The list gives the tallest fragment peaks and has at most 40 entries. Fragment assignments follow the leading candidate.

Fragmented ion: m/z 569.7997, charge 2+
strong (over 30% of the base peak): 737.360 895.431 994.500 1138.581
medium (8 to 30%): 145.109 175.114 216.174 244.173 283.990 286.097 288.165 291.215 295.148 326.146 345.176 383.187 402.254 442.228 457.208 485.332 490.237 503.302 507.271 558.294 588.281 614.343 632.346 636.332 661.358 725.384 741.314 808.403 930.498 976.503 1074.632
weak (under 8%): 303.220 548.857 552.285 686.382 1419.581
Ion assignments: y4 (507.27) | y6 (737.36) | y7 (808.40) | y8 (895.43) | b3 (402.25) | b4 (503.30) | b5 (632.35) | y4-NH3 (490.24) | b5-H2O (614.34) | a2 (303.22)
Leading candidate: (+144.10)-VSATEFGQR
Assignment confidence: very strong, 99%
Mods: an iTRAQ 4-plex tag on the N-terminus; Theoretical neutral mass: 1137.5900 Da; Precursor error: -4.5 ppm; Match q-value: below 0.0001; From protein: hydrogenase (acceptor) (DN052_04140, A0A2W1K625); Organism: Acidithiobacillus ferrooxidans; Measured neutral mass: 1137.585 Da; Residues the ladder does not order: F6-R9

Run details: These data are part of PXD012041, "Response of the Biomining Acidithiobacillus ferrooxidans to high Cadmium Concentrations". Sampled organism(s): Acidithiobacillus ferrooxidans ATCC 53993. Experimental condition: strain: ATCC 53993; material: cells; itraq mix: control (114), adapted to 100 mM CdSO4 (115), 60 min shock in 75 mM CdSO4 (116). Protein digestion was performed with trypsin. Data were collected on TripleTOF 5600.